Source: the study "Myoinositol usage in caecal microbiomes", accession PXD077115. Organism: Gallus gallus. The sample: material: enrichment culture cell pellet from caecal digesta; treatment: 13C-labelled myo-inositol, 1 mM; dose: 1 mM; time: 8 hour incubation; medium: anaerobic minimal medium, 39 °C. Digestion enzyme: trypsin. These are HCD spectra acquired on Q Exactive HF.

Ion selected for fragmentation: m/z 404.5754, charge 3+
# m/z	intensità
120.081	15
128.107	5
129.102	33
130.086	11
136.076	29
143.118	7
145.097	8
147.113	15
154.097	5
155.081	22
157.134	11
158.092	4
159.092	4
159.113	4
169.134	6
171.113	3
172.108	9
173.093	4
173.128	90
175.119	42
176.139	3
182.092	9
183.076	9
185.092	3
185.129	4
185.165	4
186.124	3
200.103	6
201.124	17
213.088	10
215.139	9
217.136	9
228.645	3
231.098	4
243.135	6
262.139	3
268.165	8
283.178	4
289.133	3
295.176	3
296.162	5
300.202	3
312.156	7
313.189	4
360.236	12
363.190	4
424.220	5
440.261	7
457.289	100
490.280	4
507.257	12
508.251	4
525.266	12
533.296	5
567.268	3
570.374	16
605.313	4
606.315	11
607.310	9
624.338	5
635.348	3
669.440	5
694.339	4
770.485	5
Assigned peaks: 158.09 y1-NH3, 172.11 a2, 175.12 y1, 182.09 b2-H2O, 183.08 b2-NH3, 200.10 b2, 268.17 LPG internal, 283.18 PGK internal, 295.18 b3-H2O, 296.16 b3-NH3, 313.19 b3, 360.24 y3, 424.22 b4-H2O, 440.26 y4-NH3, 457.29 y4, 525.27 b5-H2O, 570.37 y5, 624.34 b6-H2O, 669.44 y6, 770.49 y7
Peptide call: QAIETVLPGKR (99%)
Mods: none
Bonds covered: 8 of 10
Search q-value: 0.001
Protein match: alpha-glucosidase (SI, A0A8V0X7U5)
Taxon: Gallus gallus
Neutral mass: 1210.704 Da
Stretches of unproven order: Q1-A2, G9-K10